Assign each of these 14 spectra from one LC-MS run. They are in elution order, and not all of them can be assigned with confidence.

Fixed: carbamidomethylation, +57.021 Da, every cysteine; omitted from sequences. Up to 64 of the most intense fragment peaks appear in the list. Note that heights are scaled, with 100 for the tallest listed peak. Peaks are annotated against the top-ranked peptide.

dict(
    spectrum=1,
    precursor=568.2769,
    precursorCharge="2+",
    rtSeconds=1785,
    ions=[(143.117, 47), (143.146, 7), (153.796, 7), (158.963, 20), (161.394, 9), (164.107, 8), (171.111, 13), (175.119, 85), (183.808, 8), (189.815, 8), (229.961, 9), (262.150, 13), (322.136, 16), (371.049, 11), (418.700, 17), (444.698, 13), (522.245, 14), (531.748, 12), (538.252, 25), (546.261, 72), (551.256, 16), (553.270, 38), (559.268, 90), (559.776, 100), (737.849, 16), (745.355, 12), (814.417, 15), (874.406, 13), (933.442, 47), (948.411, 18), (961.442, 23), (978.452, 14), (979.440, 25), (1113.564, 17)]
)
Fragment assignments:
175.119  y1 +R
262.150  y2 +S
814.417  y7
171.111  b2 +AV
322.136  b3 +E[Cation:Na]
874.406  b8
961.442  b9 +S
948.411  y8-17
143.117  a2
933.442  a9
559.268  prec-18^2+
Best match: AVEQSVHTSR + a sodium ion in place of a proton (+21.982 Da) (site open)
Assignment confidence: 30%
Alternative assignments: another sequence or form - 70%

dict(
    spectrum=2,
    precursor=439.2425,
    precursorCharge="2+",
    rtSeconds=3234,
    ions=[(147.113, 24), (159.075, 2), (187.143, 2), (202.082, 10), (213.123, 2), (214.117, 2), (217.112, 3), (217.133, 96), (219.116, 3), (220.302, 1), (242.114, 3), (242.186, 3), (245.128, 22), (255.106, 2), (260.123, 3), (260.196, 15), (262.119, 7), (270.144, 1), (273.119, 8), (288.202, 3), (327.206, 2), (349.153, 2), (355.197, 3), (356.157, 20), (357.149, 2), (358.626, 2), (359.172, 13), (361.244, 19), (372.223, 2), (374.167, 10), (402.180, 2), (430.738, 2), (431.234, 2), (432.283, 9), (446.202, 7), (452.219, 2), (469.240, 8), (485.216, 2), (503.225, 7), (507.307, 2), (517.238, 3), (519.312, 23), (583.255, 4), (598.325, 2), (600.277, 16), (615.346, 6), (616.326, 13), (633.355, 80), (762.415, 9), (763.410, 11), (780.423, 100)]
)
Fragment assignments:
147.113  y1 +K
260.196  y2 +L
361.244  y3 +T
432.283  y4 +A
519.312  y5 +S
633.355  y6 +N
780.423  y7 +F
245.128  b2 +PF
359.172  b3 +N
446.202  b4 +S
517.238  b5 +A
242.186  y2-18
615.346  y6-18
616.326  y6-17
762.415  y7-18
600.277  b6-18
217.133  a2
159.075  int. SA
202.082  int. NS
242.114  int. SAT-18
255.106  int. NSA-18
260.123  int. SAT
262.119  int. FN
273.119  int. NSA
374.167  int. NSAT
Best match: PFNSATLK
Assignment confidence: 99%
Alternative assignments: none close
Matched intensity: 84% | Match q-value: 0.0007 | Residues the ladder does not order: none

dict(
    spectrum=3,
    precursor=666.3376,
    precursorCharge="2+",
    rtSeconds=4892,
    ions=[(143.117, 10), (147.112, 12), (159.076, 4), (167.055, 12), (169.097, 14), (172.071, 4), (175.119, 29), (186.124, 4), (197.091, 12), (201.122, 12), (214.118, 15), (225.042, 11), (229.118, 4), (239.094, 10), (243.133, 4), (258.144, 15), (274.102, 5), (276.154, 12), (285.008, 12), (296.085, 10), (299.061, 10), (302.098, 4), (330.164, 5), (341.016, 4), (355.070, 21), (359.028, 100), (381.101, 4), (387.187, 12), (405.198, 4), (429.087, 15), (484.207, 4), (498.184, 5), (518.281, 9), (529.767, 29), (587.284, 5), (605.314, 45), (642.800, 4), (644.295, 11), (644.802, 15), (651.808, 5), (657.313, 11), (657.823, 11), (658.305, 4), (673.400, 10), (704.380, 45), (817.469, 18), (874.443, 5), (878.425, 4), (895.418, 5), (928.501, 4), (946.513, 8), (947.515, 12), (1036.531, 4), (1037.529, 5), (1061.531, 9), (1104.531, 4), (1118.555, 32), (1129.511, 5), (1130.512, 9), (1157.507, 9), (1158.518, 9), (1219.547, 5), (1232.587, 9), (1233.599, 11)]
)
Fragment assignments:
147.112  y1 +K
276.154  y2 +E
405.198  y3 +E
518.281  y4 +I
605.314  y5 +S
704.380  y6 +V
817.469  y7 +I
946.513  y8 +E
1061.531  y9 +D
1118.555  y10 +G
1232.587  y11 +N
214.118  b2 +VN
258.144  y2-18
387.187  y3-18
928.501  y8-18
197.091  b2-17
498.184  b5-17
186.124  a2
657.823  prec-17^2+
302.098  int. GDE
330.164  int. SIE
1233.599  y11 iso1
Best match: VNGDEIVSIEEK
Assignment confidence: 99%
Alternative assignments: none close
Matched intensity: 39% | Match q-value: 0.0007 | Organism: Bdellovibrio bacteriovorus | Residues the ladder does not order: none

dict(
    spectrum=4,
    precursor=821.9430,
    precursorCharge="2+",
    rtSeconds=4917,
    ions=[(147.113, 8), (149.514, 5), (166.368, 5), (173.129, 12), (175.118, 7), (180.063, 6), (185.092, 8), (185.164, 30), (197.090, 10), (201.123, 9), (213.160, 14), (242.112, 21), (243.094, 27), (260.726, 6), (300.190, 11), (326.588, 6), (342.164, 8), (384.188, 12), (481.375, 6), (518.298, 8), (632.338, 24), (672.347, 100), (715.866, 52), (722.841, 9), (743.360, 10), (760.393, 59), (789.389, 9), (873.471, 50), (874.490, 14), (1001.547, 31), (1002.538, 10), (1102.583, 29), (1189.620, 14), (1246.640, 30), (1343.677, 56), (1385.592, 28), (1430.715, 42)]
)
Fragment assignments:
175.118  y1 +R
518.298  y4 +TIE
632.338  y5 +N
760.393  y6 +Q
873.471  y7 +I
1001.547  y8 +Q
1102.583  y9 +T
1189.620  y10 +S
1246.640  y11 +G
1343.677  y12 +P
672.347  y12^2+
1430.715  y13 +S
715.866  y13^2+
213.160  b2 +LV
300.190  b3 +S
743.360  y6-17
185.164  a2
185.092  int. SP
242.112  int. SPG
Best match: LVSPGSTQIQNTIER
Assignment confidence: 99%
Alternative assignments: none close
Matched intensity: 76% | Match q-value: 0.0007 | Organism: Bdellovibrio bacteriovorus | Residues the ladder does not order: L1-V2, T12-E14

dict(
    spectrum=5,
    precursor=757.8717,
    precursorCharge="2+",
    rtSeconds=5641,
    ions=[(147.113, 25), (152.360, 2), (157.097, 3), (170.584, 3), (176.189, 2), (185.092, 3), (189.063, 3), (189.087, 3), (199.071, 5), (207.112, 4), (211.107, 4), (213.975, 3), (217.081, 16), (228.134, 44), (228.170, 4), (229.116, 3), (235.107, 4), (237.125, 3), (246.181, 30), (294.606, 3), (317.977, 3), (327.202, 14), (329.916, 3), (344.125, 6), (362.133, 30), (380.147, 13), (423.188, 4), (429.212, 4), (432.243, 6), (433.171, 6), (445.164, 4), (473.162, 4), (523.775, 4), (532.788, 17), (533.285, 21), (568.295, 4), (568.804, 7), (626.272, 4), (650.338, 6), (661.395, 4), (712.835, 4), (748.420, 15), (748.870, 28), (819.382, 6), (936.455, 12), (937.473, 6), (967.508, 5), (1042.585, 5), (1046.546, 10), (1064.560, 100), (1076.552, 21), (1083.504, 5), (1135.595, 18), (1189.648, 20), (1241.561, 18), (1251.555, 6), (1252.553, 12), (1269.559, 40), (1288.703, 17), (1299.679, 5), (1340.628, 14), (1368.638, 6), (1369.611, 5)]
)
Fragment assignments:
147.113  y1 +K
246.181  y2 +V
432.243  y4 +GE
967.508  y9
1064.560  y10 +P
532.788  y10^2+
1135.595  y11 +A
568.295  y11^2+
217.081  b2 +ES
380.147  b3 +Y
819.382  b8
1083.504  b10 +IE[Cation:Na]
1269.559  b12 +GE
1368.638  b13 +V
228.170  y2-18
1046.546  y10-18
523.775  y10-18^2+
199.071  b2-18
362.133  b3-18
433.171  b4-18
1251.555  b12-18
189.087  a2
1241.561  a12
1340.628  a13
748.870  prec-18^2+
207.112  int. YA-28
211.107  int. EV-18
229.116  int. EV
235.107  int. YA
533.285  y10^2+ iso1
Best match: ESYAPGTIIEGEVK + a sodium ion in place of a proton (+21.982 Da) (site open)
Assignment confidence: 90%
Alternative assignments: none close

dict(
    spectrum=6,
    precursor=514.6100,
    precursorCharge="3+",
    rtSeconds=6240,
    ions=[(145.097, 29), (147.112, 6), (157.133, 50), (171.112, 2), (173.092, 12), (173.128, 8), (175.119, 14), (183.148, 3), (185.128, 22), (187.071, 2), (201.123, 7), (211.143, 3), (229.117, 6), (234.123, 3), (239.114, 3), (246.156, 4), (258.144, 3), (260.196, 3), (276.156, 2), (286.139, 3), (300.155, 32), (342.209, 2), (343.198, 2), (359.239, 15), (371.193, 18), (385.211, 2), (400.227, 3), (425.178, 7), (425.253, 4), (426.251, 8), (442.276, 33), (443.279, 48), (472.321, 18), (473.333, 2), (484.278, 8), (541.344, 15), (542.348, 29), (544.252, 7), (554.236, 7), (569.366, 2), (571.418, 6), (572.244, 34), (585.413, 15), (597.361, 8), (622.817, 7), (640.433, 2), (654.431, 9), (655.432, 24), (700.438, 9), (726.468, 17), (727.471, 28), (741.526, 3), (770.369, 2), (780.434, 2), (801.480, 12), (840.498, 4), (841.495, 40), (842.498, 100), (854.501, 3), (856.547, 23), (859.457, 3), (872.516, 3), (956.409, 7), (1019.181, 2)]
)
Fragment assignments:
175.119  y1 +R
246.156  y2 +A
359.239  y3 +I
472.321  y4 +I
585.413  y5 +L
700.438  y6 +D
801.480  y7 +T
872.516  y8 +A
239.114  b2 +HT
425.178  b4 +DA
572.244  b5 +F
956.409  b9
342.209  y3-17
854.501  y8-18
554.236  b5-18
544.252  a5
Best match: HTDAFPATDLIIAR at M+1
Assignment confidence: 99%
Alternative assignments: none close
Matched intensity: 20% | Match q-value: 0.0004 | Organism: Bdellovibrio bacteriovorus | Residues the ladder does not order: H1-T2, D3-A4

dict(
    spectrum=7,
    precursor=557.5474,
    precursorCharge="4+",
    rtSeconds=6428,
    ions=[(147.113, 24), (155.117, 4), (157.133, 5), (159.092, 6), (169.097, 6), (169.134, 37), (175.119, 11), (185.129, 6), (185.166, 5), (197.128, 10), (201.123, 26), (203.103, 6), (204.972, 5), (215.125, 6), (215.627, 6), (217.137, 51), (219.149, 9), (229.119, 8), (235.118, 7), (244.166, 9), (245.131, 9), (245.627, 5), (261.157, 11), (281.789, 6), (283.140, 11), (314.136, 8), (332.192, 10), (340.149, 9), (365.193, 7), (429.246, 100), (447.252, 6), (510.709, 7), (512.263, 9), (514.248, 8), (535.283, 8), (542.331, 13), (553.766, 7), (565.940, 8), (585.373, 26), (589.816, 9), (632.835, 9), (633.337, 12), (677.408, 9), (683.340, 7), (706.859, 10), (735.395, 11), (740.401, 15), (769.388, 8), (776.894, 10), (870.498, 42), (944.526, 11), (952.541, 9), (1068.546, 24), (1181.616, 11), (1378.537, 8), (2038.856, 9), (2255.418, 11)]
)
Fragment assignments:
147.113  y1 +K
261.157  y2 +N
332.192  y3 +A
429.246  y4 +P
215.125  y4^2+
542.331  y5 +I
735.395  b6
1068.546  b8 +WF
1181.616  b9 +L
632.835  b10-18^2+
185.166  a2
283.140  int. PAN
159.092  Imm-W
633.337  b10-18^2+ iso1
Best match: VLTHHFWFLTETTAIPANK at M+1
Assignment confidence: 90%
Alternative assignments: none close
Matched intensity: 34% | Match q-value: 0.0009 | Organism: Bdellovibrio bacteriovorus | Residues the ladder does not order: V1-F6, W7-F8, T10-A14

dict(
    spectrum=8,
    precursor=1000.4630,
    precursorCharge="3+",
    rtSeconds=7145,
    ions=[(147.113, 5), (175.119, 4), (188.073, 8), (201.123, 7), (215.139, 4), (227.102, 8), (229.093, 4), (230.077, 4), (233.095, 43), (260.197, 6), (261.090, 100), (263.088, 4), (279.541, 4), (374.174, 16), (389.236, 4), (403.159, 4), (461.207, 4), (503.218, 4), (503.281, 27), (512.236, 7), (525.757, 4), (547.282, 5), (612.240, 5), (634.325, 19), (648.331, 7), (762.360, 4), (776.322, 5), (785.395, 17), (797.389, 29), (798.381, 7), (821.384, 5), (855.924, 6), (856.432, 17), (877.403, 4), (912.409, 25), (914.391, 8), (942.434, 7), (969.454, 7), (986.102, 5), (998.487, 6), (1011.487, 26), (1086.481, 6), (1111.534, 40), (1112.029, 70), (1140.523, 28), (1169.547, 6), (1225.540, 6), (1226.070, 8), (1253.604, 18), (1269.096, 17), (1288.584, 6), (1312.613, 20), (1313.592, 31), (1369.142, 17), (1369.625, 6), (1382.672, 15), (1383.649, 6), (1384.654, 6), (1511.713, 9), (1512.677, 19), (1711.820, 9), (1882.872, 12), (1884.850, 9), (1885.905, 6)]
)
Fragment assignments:
147.113  y1 +K
260.197  y2 +I
389.236  y3 +E
503.281  y5 +GG
634.325  y6 +M
797.389  y7 +Y
912.409  y8 +D
1011.487  y9 +V
1140.523  y10 +E
1253.604  y11 +I
1382.672  y12 +E
1511.713  y13 +E
855.924  y15^2+ +AK
1882.872  y17 +GD
998.487  y18^2+ +L
1111.534  y20^2+ +PE
1269.096  y23^2+ +SNN
1312.613  y24^2+ +S
1369.142  y25^2+ +I
261.090  b2 +ME
374.174  b3 +I
461.207  b4 +S
776.322  b7 +SNN
233.095  a2
201.123  int. IS
227.102  int. PE
229.093  int. NN
403.159  int. SSNN
512.236  int. PELGD
856.432  y15^2+ iso1
1112.029  y20^2+ iso1
Best match: MEISSNNPELGDAKEEIEVDYMGGEIK at M+2
Assignment confidence: 99%
Alternative assignments: none close
Matched intensity: 72% | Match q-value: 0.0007 | Organism: Bdellovibrio bacteriovorus | Residues the ladder does not order: M1-E2, S5-N7, P8-E9, G11-D12, A13-K14

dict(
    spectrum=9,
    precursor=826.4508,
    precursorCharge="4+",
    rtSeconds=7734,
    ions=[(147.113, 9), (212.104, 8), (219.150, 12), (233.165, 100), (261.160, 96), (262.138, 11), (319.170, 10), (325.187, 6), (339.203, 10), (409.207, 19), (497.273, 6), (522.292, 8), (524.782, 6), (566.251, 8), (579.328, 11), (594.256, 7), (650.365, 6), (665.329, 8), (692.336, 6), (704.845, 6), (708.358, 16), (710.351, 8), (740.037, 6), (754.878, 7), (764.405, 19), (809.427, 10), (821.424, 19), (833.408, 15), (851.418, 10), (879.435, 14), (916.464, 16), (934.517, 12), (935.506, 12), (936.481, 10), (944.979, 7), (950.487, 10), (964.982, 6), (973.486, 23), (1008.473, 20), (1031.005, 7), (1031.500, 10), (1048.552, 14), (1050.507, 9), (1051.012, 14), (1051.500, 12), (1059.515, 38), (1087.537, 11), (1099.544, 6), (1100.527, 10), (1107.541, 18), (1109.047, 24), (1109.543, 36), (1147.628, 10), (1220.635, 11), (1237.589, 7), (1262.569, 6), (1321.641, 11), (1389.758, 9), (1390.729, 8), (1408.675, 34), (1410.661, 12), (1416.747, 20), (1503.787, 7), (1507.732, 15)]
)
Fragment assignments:
319.170  y3 +GSR
579.328  y5 +FI
650.365  y6 +A
879.435  y8 +DN
1008.473  y9 +E
1107.541  y10 +V
1220.635  y11 +I
1416.747  y13 +PV
1503.787  y14 +S
665.329  b7
764.405  b8 +V
821.424  b9 +G
934.517  b10 +I
1048.552  b12 +GG
524.782  b12^2+
1147.628  b13 +V
1389.758  b15 +LE
339.203  int. PIQ
497.273  int. PIQAS
Best match: NVHLSGGVGIGGVLEPIQASPVIVEDNAFIGSR at M+1
Assignment confidence: 90%
Alternative assignments: none close
Matched intensity: 24% | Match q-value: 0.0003 | Organism: Bdellovibrio bacteriovorus | Residues the ladder does not order: N1-G7, L14-E15, P16-A19, P21-V22, D26-N27, F29-I30, G31-R33

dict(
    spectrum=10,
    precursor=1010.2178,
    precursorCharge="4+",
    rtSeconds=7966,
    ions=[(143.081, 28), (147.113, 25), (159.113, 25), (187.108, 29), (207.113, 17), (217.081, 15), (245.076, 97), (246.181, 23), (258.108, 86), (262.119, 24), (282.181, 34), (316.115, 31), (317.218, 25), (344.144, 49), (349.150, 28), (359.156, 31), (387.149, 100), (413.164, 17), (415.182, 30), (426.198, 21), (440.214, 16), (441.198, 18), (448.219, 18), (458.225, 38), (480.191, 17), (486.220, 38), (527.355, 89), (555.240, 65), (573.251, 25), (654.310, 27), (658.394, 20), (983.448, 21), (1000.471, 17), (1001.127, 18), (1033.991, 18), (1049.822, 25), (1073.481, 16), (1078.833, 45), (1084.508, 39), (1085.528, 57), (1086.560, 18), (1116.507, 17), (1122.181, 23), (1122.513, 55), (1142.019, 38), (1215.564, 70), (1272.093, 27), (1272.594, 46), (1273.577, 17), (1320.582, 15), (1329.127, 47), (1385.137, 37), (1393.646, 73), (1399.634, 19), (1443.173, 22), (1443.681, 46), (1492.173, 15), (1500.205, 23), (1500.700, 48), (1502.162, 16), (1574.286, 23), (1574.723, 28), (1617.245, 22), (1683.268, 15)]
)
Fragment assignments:
147.113  y1 +K
246.181  y2 +V
317.218  y3 +A
159.113  y3^2+
527.355  y5 +PL
658.394  y6 +M
1033.991  y17^2+
1084.508  y18^2+ +T
1142.019  y19^2+ +D
1215.564  y20^2+ +F
1272.093  y21^2+ +L
1329.127  y22^2+ +N
1393.646  y23^2+ +E
1443.173  y24^2+ +V
1500.205  y25^2+ +N
1000.471  y25^3+
1617.245  y27^2+ +SF
1122.181  y28^3+ +M
143.081  b2 +AA
258.108  b3 +D
387.149  b4 +E
486.220  b5 +V
573.251  b6 +S
1385.137  y23-17^2+
555.240  b6-18
654.310  b7-18
359.156  a4
458.225  a5
187.108  int. VS
217.081  int. DT
245.076  int. DE
262.119  int. FN
282.181  int. PLA
316.115  int. ADE
344.144  int. DEV
349.150  int. SFN
415.182  int. ADEV
448.219  int. SFNV
480.191  int. MSFN
1122.513  y28^3+ iso1
1272.594  y21^2+ iso1
1443.681  y24^2+ iso1
1500.700  y25^2+ iso1
Best match: AADEVSVMSFNVENLFDTTHDENRNDYTYMPLAVK at M+2
Assignment confidence: 98%
Alternative assignments: none close
Matched intensity: 79% | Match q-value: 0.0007 | Organism: Bdellovibrio bacteriovorus | Residues the ladder does not order: S9-F10, T19-Y29, P31-L32

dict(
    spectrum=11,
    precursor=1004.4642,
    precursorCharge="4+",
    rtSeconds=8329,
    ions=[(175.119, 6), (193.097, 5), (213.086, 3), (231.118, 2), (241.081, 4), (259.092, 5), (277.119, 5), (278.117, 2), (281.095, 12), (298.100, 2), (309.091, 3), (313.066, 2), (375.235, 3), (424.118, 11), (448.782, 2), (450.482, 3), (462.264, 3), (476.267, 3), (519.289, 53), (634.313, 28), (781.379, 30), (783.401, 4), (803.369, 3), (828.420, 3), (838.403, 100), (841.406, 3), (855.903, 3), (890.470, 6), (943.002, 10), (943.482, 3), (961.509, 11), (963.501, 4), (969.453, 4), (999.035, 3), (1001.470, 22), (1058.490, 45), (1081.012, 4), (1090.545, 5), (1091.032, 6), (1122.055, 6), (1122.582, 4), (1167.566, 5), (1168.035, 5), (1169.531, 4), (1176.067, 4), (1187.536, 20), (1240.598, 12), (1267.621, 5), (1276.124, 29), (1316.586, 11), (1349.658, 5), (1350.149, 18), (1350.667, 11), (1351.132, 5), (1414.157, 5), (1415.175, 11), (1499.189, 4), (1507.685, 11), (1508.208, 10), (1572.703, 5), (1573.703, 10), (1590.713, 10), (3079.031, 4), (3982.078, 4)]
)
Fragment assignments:
175.119  y1 +R
375.235  y3 +SI
462.264  y4 +S
519.289  y5 +G
634.313  y6 +D
781.379  y7 +F
838.403  y8 +G
1001.470  y9 +Y
1058.490  y10 +G
1187.536  y11 +E
1316.586  y12 +E
1590.713  b13
969.453  b16^2+ +PLH
1176.067  b20^2+
1240.598  b21^2+ +E
1276.124  b22^2+ +A
1349.658  b23^2+ +F
1414.157  b24^2+ +E
1169.531  y11-18
1572.703  b13-18
1573.703  b13-17
1081.012  b18-18^2+
1167.566  b20-17^2+
1267.621  b22-17^2+
241.081  int. EE-18
259.092  int. EE
277.119  int. FE
1350.149  b23^2+ iso1
Best match: FCDMLGTWQ[Deamidated]HLTVPLHQLTAEAFEEGYGFDGSSIR at M+1
Assignment confidence: 90%
Alternative assignments: none close
Matched intensity: 71% | Organism: Bdellovibrio bacteriovorus | Residues the ladder does not order: F1-V13, P14-H16, Q17-A20, S33-I34

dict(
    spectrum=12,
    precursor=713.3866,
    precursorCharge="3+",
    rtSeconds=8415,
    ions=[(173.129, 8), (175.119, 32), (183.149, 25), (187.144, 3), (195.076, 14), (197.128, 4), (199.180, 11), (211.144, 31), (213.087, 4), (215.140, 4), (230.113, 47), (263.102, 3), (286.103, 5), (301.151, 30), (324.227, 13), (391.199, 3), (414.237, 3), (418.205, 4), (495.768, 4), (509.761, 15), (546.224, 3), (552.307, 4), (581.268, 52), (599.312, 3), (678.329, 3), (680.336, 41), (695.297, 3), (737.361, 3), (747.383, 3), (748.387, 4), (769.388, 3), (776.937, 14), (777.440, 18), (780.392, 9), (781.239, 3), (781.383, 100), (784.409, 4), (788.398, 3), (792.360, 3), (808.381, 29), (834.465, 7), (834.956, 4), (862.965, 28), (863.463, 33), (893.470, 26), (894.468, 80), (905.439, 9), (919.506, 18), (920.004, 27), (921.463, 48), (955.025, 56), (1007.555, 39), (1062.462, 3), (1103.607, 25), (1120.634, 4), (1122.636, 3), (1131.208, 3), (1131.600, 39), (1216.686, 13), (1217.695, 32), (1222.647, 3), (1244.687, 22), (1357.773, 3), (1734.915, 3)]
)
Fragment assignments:
175.119  y1 +R
418.205  y3 +QD
581.268  y4 +Y
680.336  y5 +V
781.383  y6 +T
391.199  y6^2+
894.468  y7 +I
1007.555  y8 +I
1120.634  y9 +I
1217.695  y10 +P
862.965  y15^2+
919.506  y16^2+ +L
955.025  y17^2+ +A
230.113  b2 +TQ
301.151  b3 +A
414.237  b4 +L
695.297  b7 +GD[Cation:Na]S
808.381  b8 +I
921.463  b9 +I
1131.600  b11 +PI
1244.687  b12 +I
1357.773  b13 +I
495.768  y8-17^2+
1103.607  y9-17
552.307  y9-17^2+
213.087  b2-17
780.392  a8
893.470  a9
1216.686  a12
183.149  int. IP-28
187.144  int. IT-28
197.128  int. IT-18
211.144  int. IP
215.140  int. IT
324.227  int. IIP
863.463  y15^2+ iso1
920.004  y16^2+ iso1
Best match: TQALGDSIIPIIITVYQDR with a sodium ion in place of a proton (+21.982 Da) (unlocalised)
Assignment confidence: 90%
Alternative assignments: none close
Organism: Bdellovibrio bacteriovorus

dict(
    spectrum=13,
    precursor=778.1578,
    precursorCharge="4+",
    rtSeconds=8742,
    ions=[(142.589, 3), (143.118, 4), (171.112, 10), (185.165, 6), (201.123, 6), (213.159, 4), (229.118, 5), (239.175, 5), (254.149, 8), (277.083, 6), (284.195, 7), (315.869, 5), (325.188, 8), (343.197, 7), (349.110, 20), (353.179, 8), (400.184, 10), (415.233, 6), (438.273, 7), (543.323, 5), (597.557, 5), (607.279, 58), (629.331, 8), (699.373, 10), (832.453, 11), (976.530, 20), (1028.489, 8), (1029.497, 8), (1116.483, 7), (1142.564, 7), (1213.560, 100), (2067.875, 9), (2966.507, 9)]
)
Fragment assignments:
1116.483  y9
1213.560  y10 +P
607.279  y10^2+
171.112  b2 +VA
284.195  b3 +L
415.233  b4 +M
629.331  b6 +DV
1028.489  b10
143.118  a2
185.165  int. LV-28
201.123  int. SI
213.159  int. LV
343.197  int. SIAA
1029.497  b10 iso1
Best match: VALMDVSPSQLVSIAASLIPFLEHDDANR at M+1
Assignment confidence: 60%
Alternative assignments: another sequence or form - 40%

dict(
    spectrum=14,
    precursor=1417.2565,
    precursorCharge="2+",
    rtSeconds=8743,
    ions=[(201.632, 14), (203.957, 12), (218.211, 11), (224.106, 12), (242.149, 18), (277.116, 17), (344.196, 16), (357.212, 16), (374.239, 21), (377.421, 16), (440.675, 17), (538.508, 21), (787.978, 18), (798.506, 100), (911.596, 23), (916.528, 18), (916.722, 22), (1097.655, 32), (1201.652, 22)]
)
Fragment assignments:
374.239  y3 +QVK
798.506  y7
911.596  y8 +L
1097.655  y10 +GE
242.149  b3 +AGL
357.212  y3-17
277.116  int. FE
Best match: AGLFEVADGGTLFLDEVGELPLTIQVK at M+2
Assignment confidence: 60%
Alternative assignments: another sequence or form - 40%

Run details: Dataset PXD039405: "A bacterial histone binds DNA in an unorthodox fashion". Experimental condition: organism: Bdellovibrio bacteriovorus; material: cells; extract: whole cell extract; method: Q Exactive, HCD, 120 min gradient. Enzyme: trypsin. Fragmented using HCD.